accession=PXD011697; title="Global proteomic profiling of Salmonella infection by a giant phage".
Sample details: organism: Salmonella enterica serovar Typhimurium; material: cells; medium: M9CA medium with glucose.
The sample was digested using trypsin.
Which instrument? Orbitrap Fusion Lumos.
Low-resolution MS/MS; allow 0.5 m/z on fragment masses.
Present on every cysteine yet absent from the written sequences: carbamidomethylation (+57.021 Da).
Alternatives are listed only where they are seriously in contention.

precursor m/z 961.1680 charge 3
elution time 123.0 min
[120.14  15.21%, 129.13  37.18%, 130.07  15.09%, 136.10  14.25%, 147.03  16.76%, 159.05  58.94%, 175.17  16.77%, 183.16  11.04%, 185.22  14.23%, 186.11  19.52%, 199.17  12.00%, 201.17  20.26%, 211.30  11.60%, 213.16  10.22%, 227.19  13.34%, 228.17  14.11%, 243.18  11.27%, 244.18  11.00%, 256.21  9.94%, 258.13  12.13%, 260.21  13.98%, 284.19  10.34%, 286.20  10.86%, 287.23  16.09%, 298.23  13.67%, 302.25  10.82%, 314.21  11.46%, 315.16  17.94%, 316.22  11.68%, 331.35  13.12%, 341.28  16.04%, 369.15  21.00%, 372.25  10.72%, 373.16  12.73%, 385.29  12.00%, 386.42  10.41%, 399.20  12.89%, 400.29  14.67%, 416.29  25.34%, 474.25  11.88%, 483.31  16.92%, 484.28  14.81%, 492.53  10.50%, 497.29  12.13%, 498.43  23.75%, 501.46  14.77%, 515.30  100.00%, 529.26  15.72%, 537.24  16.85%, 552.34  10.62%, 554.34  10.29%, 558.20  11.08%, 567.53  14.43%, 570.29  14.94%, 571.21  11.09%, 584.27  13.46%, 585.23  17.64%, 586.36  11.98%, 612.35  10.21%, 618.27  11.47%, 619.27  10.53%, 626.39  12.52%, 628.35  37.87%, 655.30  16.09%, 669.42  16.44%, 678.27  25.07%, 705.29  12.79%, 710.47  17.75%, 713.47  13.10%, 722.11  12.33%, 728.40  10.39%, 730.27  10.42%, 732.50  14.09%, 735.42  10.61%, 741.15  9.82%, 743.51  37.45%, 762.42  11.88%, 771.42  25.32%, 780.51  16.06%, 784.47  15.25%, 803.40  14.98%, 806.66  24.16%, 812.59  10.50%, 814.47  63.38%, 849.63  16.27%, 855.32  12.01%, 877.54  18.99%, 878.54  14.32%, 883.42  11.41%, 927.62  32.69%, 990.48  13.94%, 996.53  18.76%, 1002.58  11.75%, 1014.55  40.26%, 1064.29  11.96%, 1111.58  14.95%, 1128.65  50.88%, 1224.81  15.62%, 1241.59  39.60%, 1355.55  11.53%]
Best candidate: TGKPVTAEAENAADWVLNSLADLPSAIK
Assignment confidence: 99%
Next best: nothing close
Molecular formula: C127H205N33O43
Calculated mass: 2880.4869 Da
Bond coverage: 18 of 27
Order not fixed by the main ion series: T1-K3, P4-V5, A9-D14, P24-S25
Fragment annotation: y1-H2O+ (129.13), y1+ (147.03), y2-NH3+ (243.18), y2+ (260.21), b3+ (287.23), y3-NH3+ (314.21), y3+ (331.35), y7++ (372.25), y4-H2O+ (400.29), b5+ (483.31), y5-H2O+ (497.29), y5+ (515.30), b6+ (584.27), y6+ (628.35), b7+ (655.30), b14-H2O++ (669.42), b14++ (678.27), y7+ (743.51), b15++ (771.42), b8+ (784.47), y8+ (814.47), b17++ (877.54), y9+ (927.62), y10-H2O+ (996.53), y10+ (1014.55), y11-NH3+ (1111.58), y11+ (1128.65), y12+ (1241.59), b14+ (1355.55)